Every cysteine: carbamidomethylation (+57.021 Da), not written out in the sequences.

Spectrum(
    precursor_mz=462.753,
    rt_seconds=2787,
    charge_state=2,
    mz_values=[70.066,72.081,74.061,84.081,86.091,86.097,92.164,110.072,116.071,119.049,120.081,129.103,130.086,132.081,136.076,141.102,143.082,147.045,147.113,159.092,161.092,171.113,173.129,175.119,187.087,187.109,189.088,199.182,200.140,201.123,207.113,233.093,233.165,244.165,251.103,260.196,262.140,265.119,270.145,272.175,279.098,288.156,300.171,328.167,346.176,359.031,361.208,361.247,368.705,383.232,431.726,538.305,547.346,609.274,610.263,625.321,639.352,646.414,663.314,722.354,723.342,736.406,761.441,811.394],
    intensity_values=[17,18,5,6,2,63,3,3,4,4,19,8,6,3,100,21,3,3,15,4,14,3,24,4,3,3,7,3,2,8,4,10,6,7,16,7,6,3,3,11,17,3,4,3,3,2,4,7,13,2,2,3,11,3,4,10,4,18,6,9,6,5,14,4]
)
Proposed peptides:
  YDVSVTLK	very likely, 90%
Elemental formula: C42H69N9O14; Calculated mass: 923.4964 Da; Matched intensity: 58%; Species: Mus musculus; Measured neutral mass: 923.491 Da; Order not shown by the fragments: S4-V5
Assigned peaks: immonium V (72.081), immonium T (74.061), immonium K-NH3 (84.081), immonium L/I (86.097), y1-H2O (129.103), y1-NH3 (130.086), immonium Y (136.076), y1 (147.113), internal-VT-CO (173.129), internal-VS (187.109), internal-VT (201.123), a2 (251.103), y2 (260.196), internal-SVT-H2O (270.145), b2 (279.098), internal-SVT (288.156), y3 (361.247), y5 (547.346), y6 (646.414), y7 (761.441)

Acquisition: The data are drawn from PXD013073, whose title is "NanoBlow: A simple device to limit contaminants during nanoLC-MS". In terms of species, the sample is from Mus musculus. Experimental condition: material: brain tryptic digest; dose: 100 ng peptide injected. Proteins were digested with trypsin. The instrument was Q Exactive, and the fragmentation method was HCD.